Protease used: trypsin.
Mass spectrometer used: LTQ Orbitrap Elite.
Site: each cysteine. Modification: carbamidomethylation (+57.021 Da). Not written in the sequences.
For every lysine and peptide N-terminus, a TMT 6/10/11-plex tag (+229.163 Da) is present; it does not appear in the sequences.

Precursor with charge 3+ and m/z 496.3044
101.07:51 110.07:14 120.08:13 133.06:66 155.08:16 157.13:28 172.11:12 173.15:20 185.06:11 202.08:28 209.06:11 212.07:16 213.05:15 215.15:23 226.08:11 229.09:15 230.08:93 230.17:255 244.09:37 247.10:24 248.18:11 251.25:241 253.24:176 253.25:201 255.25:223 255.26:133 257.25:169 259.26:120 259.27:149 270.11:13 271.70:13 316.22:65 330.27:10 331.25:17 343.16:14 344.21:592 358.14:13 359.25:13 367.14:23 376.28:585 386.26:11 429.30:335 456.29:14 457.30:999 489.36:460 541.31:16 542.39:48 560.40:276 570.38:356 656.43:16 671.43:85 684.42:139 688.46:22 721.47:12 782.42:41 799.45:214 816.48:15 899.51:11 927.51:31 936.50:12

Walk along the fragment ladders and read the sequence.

Precursor m/z 496.3044, charge 3+, neutral mass 1485.891 Da.

For the y series, read from the C-terminus and start from water plus a proton (19.018):
y1 376.28: +357.26 = K(+229.16)
y2 489.36: +113.08 = L/I
y3 560.40: +71.04 = A
y4 688.46: +128.06 = Q
The last y ion falls 798.44 short of MH+, which corresponds to a stretch that the mass alone does not identify

b series, N-terminal end first, starting from the mass of a proton (1.007):
b1 344.21: +343.20 = N with the terminal +229.16
b2 457.30: +113.09 = L/I
b3 570.38: +113.08 = L/I
b4 684.42: +114.04 = N
b5 799.45: +115.03 = D
b6 927.51: +128.06 = Q
Last b -> MH+ - H2O (whole peptide): 541.38 = a stretch that the mass alone does not identify

The peptide comes out as NIINDQALK, calculated mass 1485.892 Da. Note that the steps do not separate L from I.

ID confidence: near certain
Ions assigned: 101.07 immonium Q, 202.08 int ND-CO, 230.08 int ND, 230.17 whole tag, 244.09 int DQ, 316.22 a1, 343.16 int IND, 344.21 b1, 358.14 int NDQ, 359.25 y1-NH3, 376.28 y1, 429.30 a2, 457.30 b2, 489.36 y2, 542.39 a3, 560.40 y3, 570.38 b3, 656.43 a4, 671.43 y4-NH3, 684.42 b4, 688.46 y4, 782.42 b5-NH3, 799.45 b5, 899.51 y6-H2O, 927.51 b6